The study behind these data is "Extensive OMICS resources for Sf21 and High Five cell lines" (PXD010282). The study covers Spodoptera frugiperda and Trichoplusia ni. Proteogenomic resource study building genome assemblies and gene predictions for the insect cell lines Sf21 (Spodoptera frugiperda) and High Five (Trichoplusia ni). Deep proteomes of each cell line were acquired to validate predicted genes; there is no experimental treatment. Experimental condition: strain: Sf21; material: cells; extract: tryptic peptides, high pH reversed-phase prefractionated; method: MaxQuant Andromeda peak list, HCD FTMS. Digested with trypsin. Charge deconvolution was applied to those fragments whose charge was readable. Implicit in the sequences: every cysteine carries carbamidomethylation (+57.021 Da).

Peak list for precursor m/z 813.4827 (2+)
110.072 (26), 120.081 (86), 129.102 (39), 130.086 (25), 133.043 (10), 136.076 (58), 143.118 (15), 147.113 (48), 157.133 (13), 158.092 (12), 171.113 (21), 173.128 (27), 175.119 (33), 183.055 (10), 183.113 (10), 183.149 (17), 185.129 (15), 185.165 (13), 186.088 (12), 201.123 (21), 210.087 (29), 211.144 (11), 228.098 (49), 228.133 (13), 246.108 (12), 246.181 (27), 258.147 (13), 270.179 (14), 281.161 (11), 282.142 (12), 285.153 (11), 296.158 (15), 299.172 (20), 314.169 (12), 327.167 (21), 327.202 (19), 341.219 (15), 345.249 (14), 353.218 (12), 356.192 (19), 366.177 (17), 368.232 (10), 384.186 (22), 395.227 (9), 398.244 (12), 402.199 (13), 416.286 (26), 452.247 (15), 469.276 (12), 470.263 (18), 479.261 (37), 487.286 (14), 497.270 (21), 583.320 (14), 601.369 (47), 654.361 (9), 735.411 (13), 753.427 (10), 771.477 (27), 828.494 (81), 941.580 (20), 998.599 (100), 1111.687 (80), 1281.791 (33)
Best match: GSTVGIIGLGGIGQAVVK
Certainty: 0.99
Formula: C72H128N20O22; Explained intensity: 60%; Measured neutral mass: 1624.951 Da; Residues whose order the peaks leave open: G1-T3, G11-I12, G13-Q14
Labelled peaks:
- y11, 998.599
- y9, 828.494
- y12, 1111.687
- b3-H2O, 228.098
- y1, 147.113
- y6, 601.369
- y1-H2O, 129.102
- y14, 1281.791
- TV-CO internal, 173.128
- y2, 246.181
- y8, 771.477
- y4, 416.286
- y1-NH3, 130.086
- b5-H2O, 384.186
- b4-H2O, 327.167
- b6-H2O, 497.270
- GI internal, 171.113
- TV internal, 201.123
- IGQ internal, 299.172
- y10, 941.580
- GIGQ internal, 356.192
- GIIG internal, 341.219
- GI-CO internal, 143.118
- VGI internal, 270.179
- y3, 345.249
- GLG internal, 228.133
- b5, 402.199
- TVG internal, 258.147
- GQ internal, 186.088
- b3, 246.108
- GQ-CO internal, 158.092
- TV-H2O internal, 183.113